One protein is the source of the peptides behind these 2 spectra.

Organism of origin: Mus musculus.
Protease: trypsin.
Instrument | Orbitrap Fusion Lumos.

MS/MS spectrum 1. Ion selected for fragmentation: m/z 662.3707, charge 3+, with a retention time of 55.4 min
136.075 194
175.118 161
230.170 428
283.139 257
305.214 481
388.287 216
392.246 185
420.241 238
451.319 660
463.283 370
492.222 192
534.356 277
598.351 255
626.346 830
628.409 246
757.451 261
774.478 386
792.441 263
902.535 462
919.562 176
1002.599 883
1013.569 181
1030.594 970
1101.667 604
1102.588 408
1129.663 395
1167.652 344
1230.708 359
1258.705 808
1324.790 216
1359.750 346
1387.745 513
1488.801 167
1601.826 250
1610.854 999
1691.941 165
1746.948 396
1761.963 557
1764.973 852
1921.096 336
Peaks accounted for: 451.319 y(1) +K(tmtpro), 598.351 y(2) +M(ox), 774.478 b(4), 902.535 b(5) +Q, 1030.594 b(6) +Q, 1129.663 b(7) +V, 1258.705 b(8) +E, 1387.745 b(9) +E, 534.356 y(2)-CH4SO, 792.441 y(4)-CH4SO, 628.409 b(3)-NH3, 757.451 b(4)-NH3, 1013.569 b(6)-NH3, 1002.599 a(6), 1101.667 a(7), 1230.708 a(8), 1359.750 a(9), 305.214 whole tag
Putative peptide: (tmtpro)-RALEQQVEEM(ox)K(tmtpro)
How sure: 99%

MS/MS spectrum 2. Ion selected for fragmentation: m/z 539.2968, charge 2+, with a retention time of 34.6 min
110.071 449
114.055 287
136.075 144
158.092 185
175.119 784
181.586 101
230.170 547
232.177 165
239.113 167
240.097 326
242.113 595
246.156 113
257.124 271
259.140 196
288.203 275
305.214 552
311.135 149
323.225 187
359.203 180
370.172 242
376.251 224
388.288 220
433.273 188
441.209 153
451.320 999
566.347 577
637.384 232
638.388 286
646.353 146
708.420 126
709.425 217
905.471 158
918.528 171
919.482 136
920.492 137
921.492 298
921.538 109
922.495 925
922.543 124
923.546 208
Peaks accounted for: 451.320 y(1) +K(tmtpro), 566.347 y(2) +D, 637.384 y(3) +A, 708.420 y(4) +A, 114.055 b(1) +(ac)-A, 242.113 b(2) +Q, 370.172 b(3) +Q, 441.209 b(4) +A, 305.214 whole tag
Putative peptide: (ac)-AQQAADK(tmtpro)
How sure: 99%

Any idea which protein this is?
Myosin-9 (Myh9, Q8VDD5).